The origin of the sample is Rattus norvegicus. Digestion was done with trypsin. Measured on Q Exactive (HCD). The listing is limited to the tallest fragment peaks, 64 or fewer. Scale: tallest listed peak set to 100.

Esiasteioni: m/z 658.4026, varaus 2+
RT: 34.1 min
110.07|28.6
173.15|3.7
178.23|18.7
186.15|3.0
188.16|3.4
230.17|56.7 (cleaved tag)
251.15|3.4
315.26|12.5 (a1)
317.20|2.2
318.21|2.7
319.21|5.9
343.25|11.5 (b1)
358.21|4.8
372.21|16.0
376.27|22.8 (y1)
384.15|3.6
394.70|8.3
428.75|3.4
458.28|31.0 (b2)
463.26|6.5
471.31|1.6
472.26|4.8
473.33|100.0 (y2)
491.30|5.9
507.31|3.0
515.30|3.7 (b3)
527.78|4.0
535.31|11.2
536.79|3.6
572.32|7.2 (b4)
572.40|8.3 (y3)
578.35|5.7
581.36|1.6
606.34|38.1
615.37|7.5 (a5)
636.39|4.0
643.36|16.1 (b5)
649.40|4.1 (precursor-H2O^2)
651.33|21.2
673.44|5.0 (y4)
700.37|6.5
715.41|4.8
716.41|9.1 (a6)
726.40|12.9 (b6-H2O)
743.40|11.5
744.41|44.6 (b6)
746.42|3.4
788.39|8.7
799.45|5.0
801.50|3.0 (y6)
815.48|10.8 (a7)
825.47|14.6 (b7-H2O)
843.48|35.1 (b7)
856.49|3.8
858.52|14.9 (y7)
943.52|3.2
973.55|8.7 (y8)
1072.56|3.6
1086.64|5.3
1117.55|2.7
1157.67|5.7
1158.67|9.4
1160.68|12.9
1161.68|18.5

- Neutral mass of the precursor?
  M = (m/z − 1.00728) × 2 = 1314.791 Da.

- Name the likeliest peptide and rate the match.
  (tmt)-LDGGATVPK(tmt)
Conf.: 0.99
Likely interfering peptide: (tmt)-GTFAHLSELHC(cam)DK(tmt) (3+), giving y2 491.30, b3 535.31, b4 606.34, y3 651.33, b5 743.40, y4 788.39, b6 856.49, b7 943.52, b8 1072.56, y7 1117.55